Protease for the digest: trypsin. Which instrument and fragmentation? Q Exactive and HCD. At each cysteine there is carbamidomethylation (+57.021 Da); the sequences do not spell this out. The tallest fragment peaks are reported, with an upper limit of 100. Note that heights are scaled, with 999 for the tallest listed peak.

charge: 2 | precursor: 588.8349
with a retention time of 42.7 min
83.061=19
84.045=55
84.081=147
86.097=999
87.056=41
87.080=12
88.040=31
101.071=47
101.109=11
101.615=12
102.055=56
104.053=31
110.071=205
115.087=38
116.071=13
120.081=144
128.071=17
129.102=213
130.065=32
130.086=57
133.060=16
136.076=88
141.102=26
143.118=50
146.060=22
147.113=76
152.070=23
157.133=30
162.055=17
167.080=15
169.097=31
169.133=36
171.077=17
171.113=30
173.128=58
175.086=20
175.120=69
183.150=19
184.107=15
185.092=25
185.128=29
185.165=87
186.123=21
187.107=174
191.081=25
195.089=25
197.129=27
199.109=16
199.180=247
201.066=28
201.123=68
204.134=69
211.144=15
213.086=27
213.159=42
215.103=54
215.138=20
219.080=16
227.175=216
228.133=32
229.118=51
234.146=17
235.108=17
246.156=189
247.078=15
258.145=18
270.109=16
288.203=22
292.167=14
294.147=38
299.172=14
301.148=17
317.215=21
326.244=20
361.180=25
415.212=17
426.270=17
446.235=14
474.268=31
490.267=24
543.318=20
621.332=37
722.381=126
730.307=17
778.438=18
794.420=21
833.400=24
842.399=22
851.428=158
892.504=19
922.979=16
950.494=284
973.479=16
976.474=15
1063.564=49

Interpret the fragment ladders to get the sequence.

From precursor m/z 588.8349 and charge 2+, the neutral mass comes to 1175.655 Da.

With water plus a proton (19.018) as the starting point, the y ladder from the C-terminus reads:
y1 175.120: +156.102 = R
y2 246.156: +71.036 = A
y3 361.180: +115.024 = D
y4 474.268: +113.088 = L/I
y5 621.332: +147.064 = F
y6 722.381: +101.049 = T
y7 851.428: +129.047 = E
y8 950.494: +99.066 = V
y9 1063.564: +113.070 = L/I
Remainder from the last y ion to MH+: 113.10 = L/I

Series: b; read from: N-terminus; start: a proton (1.007):
b2 227.175: +226.168 = perhaps L/I + L/I
b3 326.244: +99.069 = V

For the matched peptide, ILVETFIDAR, the calculated mass is 1175.655 Da. Telling L from I takes more than these masses.

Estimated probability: 0.99
Peak identities: 175.120: y1 +R, 246.156: y2 +A, 361.180: y3 +D, 474.268: y4 +I, 621.332: y5 +F, 722.381: y6 +T, 851.428: y7 +E, 950.494: y8 +V, 1063.564: y9 +L, 227.175: b2 +IL, 326.244: b3 +V, 199.180: a2, 185.165: internal LV-CO, 201.123: internal VE-CO, 213.159: internal LV, 229.118: internal VE, 84.045: imm E-H2O, 86.097: imm L/I, 88.040: imm D, 102.055: imm E, 120.081: imm F